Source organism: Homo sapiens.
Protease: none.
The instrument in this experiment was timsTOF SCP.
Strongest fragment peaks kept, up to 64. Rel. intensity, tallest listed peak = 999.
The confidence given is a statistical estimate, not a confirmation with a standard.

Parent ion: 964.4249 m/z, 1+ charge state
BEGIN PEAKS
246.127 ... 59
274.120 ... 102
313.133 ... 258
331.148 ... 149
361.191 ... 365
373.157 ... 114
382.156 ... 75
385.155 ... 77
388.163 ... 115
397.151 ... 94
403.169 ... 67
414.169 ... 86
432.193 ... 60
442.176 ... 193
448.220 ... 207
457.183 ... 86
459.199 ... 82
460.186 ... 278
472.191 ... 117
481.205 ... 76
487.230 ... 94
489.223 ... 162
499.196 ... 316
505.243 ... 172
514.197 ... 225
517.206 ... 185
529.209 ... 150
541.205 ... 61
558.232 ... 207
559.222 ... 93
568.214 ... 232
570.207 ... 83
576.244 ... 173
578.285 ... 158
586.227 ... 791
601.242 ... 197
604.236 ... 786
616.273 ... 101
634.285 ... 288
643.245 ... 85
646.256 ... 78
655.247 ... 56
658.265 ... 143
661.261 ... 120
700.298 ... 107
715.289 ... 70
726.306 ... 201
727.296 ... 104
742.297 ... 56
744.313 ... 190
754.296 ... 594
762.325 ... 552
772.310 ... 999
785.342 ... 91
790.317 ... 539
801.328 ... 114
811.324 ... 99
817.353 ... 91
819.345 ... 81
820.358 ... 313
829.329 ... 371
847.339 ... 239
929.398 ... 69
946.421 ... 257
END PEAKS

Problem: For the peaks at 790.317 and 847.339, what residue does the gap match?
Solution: Taking the difference yields 57.022, in agreement with glycine (G), residue mass 57.021.

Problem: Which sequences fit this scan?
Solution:
1. GSWEGSWGV [secure]

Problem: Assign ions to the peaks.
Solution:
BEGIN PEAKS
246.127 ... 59 int(SW-CO)
274.120 ... 102 int(SW)
313.133 ... 258 unknown
331.148 ... 149 unknown
361.191 ... 365 y3
373.157 ... 114 int(WEG)
382.156 ... 75 unknown
385.155 ... 77 int(SWE-H2O)
388.163 ... 115 int(GSWG)
397.151 ... 94 unknown
403.169 ... 67 int(SWE)
414.169 ... 86 unknown
432.193 ... 60 a4
442.176 ... 193 b4-H2O
448.220 ... 207 y4
457.183 ... 86 unknown
459.199 ... 82 unknown
460.186 ... 278 b4
472.191 ... 117 unknown
481.205 ... 76 unknown
487.230 ... 94 y5-H2O
489.223 ... 162 unknown
499.196 ... 316 b5-H2O
505.243 ... 172 y5
514.197 ... 225 unknown
517.206 ... 185 b5
529.209 ... 150 unknown
541.205 ... 61 unknown
558.232 ... 207 unknown
559.222 ... 93 unknown
568.214 ... 232 unknown
570.207 ... 83 unknown
576.244 ... 173 a6
578.285 ... 158 unknown
586.227 ... 791 b6-H2O
601.242 ... 197 unknown
604.236 ... 786 b6
616.273 ... 101 y6-H2O
634.285 ... 288 y6
643.245 ... 85 unknown
646.256 ... 78 unknown
655.247 ... 56 unknown
658.265 ... 143 unknown
661.261 ... 120 unknown
700.298 ... 107 unknown
715.289 ... 70 unknown
726.306 ... 201 unknown
727.296 ... 104 unknown
742.297 ... 56 unknown
744.313 ... 190 unknown
754.296 ... 594 unknown
762.325 ... 552 a7
772.310 ... 999 b7-H2O
785.342 ... 91 unknown
790.317 ... 539 b7
801.328 ... 114 unknown
811.324 ... 99 unknown
817.353 ... 91 unknown
819.345 ... 81 a8
820.358 ... 313 y7
829.329 ... 371 b8-H2O
847.339 ... 239 b8
929.398 ... 69 unknown
946.421 ... 257 unknown
END PEAKS

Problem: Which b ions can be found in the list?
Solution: b4, b5, b6, b7 and b8.

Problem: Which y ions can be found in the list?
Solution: y3, y4, y5, y6 and y7.